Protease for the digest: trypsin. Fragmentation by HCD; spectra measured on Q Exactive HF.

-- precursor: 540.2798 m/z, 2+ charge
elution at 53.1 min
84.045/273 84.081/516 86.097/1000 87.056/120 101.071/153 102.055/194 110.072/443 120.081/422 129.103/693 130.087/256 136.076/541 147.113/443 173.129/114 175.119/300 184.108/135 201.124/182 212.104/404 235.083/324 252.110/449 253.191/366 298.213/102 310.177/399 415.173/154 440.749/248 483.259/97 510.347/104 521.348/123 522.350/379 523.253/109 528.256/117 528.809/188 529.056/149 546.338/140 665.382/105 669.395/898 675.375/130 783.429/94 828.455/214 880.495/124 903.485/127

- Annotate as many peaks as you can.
  147.113 -> y1 | 310.177 -> y2 | 665.382 -> y5 | 828.455 -> y6 | 483.259 -> y7²⁺ | 252.110 -> b2 | 415.173 -> b3 | 528.256 -> b4 | 129.103 -> y1-H2O | 130.087 -> y1-NH3 | 235.083 -> b2-NH3 | 87.056 -> a1 | 84.045 -> immonium E-H2O | 84.081 -> immonium K-NH3 | 86.097 -> immonium L/I | 102.055 -> immonium E | 110.072 -> immonium H | 136.076 -> immonium Y

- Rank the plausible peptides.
  1. NHYLLEYK (99%)